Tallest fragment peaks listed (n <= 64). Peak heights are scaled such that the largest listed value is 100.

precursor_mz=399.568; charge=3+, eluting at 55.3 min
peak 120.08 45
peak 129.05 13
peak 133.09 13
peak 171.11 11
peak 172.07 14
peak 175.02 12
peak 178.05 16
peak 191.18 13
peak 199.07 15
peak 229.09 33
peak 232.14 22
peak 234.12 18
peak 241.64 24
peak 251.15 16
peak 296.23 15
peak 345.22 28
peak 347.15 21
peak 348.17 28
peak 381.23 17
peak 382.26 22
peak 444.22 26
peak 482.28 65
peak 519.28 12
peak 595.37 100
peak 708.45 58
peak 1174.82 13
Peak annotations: y2 at 232.14 | y3 at 345.22 | y4 at 482.28 | y4^2 at 241.64 | y5 at 595.37 | y6 at 708.45 | b2 at 171.11 | GN internal at 172.07 | GGN internal at 229.09 | IH internal at 251.15 | F immonium at 120.08
ID: LGGNFIIHIGR (0.99)
Modified residues: none
Chemical formula: C55H89N17O13
Share of listed intensity explained: 62%
Bonds covered: 6 of 10
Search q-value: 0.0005
Observed mass: 1195.682 Da
Stretches of unproven order: L1-G2, G3-F5, G10-R11

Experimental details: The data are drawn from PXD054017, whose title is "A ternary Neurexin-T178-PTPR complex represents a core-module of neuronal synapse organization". Organisms in this study: Mus musculus and Rattus norvegicus. Sample conditions: genotype: T178B knockdown (shRNA); treatment: affinity purification with anti-PTPRS; method: Q Exactive HF-X, HCD top25. Enzyme: trypsin.